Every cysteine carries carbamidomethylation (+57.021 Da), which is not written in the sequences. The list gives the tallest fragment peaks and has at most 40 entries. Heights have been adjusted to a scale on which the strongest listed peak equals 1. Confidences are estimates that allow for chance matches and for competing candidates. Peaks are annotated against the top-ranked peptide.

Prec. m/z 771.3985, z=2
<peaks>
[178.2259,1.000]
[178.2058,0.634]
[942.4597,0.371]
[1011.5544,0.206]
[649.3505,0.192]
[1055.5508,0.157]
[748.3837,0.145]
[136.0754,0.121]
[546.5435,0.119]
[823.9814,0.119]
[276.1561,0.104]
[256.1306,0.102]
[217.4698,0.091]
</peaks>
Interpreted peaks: imm Y at 136.0754; y5 at 748.3837; y7 at 942.4597; y8 at 1055.5508
Rank 1: [Gln->pyro-Glu]-QLYVLGHEAMK[GG]R (confidence 90%)
Modified residues: cyclisation to pyroglutamate on the N-terminus and a diglycine remnant of ubiquitin on K11
Chemical formula: C68H108N20O19S
Theoretical neutral mass: 1540.7820 Da
Matched intensity: 24%
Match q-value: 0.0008
Protein match: Ubiquitin-like modifier-activating enzyme 1 (UBA1, P22314)
Location: 58-69
Species: Homo sapiens
Measured neutral mass: 1540.782 Da
Order taken from the database: Q1-V4, G6-H7, E8-R12

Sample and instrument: The sample under study is from Homo sapiens. The sample: strain: HEK293T; material: cells; genotype: mysterin wild type overexpression; extract: K-ε-GG ubiquitin remnant peptide enrichment. The protease used was trypsin. Instrument used: Orbitrap Fusion Lumos. Fragmentation used: HCD.